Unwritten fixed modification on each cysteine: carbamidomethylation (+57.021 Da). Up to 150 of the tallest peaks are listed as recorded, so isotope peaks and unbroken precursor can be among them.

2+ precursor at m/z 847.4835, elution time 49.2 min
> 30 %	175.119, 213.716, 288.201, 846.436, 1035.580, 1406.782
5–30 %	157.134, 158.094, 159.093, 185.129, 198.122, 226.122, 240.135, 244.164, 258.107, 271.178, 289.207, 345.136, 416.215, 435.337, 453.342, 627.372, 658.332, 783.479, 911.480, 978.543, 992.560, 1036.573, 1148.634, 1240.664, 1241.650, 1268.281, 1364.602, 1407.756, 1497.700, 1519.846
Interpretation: LASGSLLGPDRPIELR
Chance of being right: 90%
Other possibilities: nothing close
Modifications: none
Molecular formula: C74H128N22O23
Mass error: +0.1 ppm
Share of listed intensity explained: 49%
Bond coverage: 6 of 15
Neutral mass: 1692.952 Da
Fragment matches: 175.12 = y1+, 288.20 = y2+, 627.37 = y5+, 783.48 = y6+, 185.13 = b2+, 416.22 = b5+, 911.48 = b10+, 1406.78 = b14+, 1519.85 = b15+, 158.09 = y1-NH3+, 271.18 = y2-NH3+, 978.54 = y8-NH3+, 1148.63 = y10-NH3+, 157.13 = a2+, 244.16 = a3+, 289.21 = y2+ isotope

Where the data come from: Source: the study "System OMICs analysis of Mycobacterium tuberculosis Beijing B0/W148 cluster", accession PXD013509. organism=Mycobacterium tuberculosis. The protease here was trypsin. Acquired on Q Exactive.